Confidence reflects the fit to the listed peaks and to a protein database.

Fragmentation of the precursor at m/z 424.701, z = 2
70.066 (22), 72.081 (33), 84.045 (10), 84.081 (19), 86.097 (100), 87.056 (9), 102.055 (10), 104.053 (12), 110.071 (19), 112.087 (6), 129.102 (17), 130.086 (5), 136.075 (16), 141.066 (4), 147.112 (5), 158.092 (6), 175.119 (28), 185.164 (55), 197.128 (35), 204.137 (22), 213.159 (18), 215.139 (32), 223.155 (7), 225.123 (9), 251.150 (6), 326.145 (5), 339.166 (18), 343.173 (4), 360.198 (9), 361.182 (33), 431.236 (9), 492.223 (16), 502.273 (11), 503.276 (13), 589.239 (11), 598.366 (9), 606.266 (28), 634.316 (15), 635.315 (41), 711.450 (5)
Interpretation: ELNMGQ(+0.98)R
Assignment confidence: fairly high, 95%
Competing matches: none found
Modifications: deamidation on Q6
Calculated monoisotopic mass: 847.3858 Da
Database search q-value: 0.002
Source protein: Medium-chain specific acyl-CoA dehydrogenase, mitochondrial (Acadm, P45952)
Annotated peaks:
mz,ion
175.119,y1 +R
361.182,y3 +GQ(+0.98)
492.223,y4 +M
606.266,y5 +N
158.092,y1-NH3
343.173,y3-H2O
589.239,y5-NH3
225.123,b2-H2O
339.166,b3-H2O
102.055,a1
215.139,a2
84.045,imm E-H2O
86.097,imm L/I
87.056,imm N
104.053,imm M
112.087,imm R-NH3

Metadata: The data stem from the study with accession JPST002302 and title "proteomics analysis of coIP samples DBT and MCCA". Biological source: Mus musculus. Sample details: genotype: wild type; treatment: IgG control pull-down. The protein sample was treated with trypsin for digestion. The spectra come from Q Exactive, and fragmentation was by HCD.